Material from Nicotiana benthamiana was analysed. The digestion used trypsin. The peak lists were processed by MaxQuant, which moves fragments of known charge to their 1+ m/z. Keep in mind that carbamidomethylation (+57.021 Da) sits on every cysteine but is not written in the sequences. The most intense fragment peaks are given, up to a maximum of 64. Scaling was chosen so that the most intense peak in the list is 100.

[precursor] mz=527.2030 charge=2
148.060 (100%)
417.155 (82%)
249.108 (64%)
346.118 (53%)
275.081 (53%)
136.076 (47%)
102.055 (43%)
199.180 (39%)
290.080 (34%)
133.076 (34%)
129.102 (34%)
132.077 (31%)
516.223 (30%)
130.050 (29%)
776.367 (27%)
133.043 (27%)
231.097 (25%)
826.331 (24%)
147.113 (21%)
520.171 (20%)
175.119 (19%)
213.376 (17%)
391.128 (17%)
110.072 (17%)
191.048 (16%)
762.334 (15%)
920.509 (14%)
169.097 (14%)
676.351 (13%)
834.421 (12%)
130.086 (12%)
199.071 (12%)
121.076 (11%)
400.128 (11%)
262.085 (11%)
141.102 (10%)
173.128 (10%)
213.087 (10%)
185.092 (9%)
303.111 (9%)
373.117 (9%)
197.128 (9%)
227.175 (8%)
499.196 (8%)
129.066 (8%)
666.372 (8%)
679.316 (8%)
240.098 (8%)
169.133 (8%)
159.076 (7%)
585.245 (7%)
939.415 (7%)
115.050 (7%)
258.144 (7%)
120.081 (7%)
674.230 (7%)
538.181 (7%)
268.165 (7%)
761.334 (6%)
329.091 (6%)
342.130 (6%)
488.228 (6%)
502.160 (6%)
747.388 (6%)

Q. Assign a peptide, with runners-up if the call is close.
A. NCAAVCETE 0.99

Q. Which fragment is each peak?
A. {"y1": 148.060, "y2": 249.108, "y4": 538.181, "b2": 275.081, "b3": 346.118, "b4": 417.155, "b5": 516.223, "y1-18": 130.050, "y2-18": 231.097, "y4-18": 520.171, "b3-17": 329.091, "b4-17": 400.128, "b5-17": 499.196, "a5": 488.228, "int(CAA)": 303.111, "int(CET-18)": 373.117, "int(CET)": 391.128, "Imm-E": 102.055, "Imm-C(cam)": 133.043}

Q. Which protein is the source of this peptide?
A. Defensin-like protein P322 (LOC104220647, A0A1U7W5D8, Nicotiana sylvestris), residues 50 to 58; the same sequence is also encoded elsewhere (other genes: 2).